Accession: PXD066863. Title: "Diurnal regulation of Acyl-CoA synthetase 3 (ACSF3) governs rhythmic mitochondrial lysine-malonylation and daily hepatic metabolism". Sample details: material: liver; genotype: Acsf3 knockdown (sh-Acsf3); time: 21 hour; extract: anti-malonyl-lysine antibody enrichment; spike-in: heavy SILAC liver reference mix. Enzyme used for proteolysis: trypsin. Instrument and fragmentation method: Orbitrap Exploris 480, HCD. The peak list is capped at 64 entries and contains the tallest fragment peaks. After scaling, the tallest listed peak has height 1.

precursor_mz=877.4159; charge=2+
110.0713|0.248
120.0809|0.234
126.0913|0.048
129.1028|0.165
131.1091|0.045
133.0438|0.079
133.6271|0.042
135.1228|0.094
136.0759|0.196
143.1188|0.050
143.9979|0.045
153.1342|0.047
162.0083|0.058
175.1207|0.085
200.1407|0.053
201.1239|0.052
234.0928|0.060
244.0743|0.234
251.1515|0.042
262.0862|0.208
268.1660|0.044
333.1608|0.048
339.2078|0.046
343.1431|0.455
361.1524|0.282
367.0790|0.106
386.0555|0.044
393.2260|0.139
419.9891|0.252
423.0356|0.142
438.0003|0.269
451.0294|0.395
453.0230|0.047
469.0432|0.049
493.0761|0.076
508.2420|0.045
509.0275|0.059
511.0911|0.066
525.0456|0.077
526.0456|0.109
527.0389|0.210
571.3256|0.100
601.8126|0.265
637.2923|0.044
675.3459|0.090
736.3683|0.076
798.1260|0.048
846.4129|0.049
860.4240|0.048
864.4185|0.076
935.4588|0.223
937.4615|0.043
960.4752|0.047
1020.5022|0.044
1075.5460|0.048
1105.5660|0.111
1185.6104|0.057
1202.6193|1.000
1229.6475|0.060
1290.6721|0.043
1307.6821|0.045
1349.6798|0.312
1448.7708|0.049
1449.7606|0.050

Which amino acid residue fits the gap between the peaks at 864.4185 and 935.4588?
That is a gap of 71.0403, so it matches alanine (A) (residue mass 71.0371).

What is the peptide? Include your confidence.
C[Carbamidomethyl]TVFPK[Malonyl]AQVEDAFR
Posterior probability: 99%
Lower-ranked matches: none close

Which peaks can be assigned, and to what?
120.0809  immonium F
133.0438  a1
175.1207  y1
234.0928  a2
244.0743  b2-H2O
262.0862  b2
333.1608  a3
343.1431  b3-H2O
361.1524  b3
393.2260  y3
508.2420  y4
637.2923  y5
736.3683  y6
846.4129  y7-H2O
864.4185  y7
935.4588  y8

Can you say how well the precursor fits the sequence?
m/z (calc) = 877.4143; error = +1.8 ppm.

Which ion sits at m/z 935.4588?
The ion at m/z 935.4588 is y8, corresponding to the last 8 residues (AQVEDAFR), charge 1+.

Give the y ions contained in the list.
y1, y3, y4, y5, y6, y7 and y8.